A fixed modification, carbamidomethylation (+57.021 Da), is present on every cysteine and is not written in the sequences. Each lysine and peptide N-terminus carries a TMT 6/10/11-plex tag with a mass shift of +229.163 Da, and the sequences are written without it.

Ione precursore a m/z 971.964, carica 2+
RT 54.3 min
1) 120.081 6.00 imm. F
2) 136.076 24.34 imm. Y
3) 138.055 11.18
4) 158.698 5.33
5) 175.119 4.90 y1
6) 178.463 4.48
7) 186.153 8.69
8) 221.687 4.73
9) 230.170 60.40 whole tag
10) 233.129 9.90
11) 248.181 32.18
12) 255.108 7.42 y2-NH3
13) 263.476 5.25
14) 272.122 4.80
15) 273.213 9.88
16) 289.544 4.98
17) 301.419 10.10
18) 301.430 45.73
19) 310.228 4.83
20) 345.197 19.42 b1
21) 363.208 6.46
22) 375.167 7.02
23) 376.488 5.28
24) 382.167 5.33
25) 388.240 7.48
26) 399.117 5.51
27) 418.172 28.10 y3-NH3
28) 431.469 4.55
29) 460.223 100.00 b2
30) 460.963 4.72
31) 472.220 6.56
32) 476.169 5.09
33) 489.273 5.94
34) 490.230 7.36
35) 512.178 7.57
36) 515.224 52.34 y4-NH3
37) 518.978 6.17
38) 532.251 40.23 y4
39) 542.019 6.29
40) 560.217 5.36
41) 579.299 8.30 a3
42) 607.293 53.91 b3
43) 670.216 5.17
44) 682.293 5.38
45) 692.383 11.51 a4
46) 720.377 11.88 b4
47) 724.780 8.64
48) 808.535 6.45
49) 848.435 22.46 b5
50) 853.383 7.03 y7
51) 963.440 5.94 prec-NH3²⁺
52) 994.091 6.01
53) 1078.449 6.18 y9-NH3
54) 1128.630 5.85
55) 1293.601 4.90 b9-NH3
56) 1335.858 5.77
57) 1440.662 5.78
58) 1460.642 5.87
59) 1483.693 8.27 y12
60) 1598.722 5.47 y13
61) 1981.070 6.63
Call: DDFLQQNGYTPYD(-h2o)R [probable]
PTMs: dehydration on D13; Molecular formula: C84[13C]4H124N21[15N]O28; Calculated monoisotopic mass: 1941.9060 Da; Bond coverage: 8 of 13; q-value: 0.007; Protein match: V-type proton ATPase catalytic subunit A (Atp6v1a, P50516); Protein's organism: Mus musculus; Neutral mass: 1941.913 Da

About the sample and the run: Sample: Mus musculus. The sample was digested using trypsin. Data were collected with HCD fragmentation on Q Exactive HF.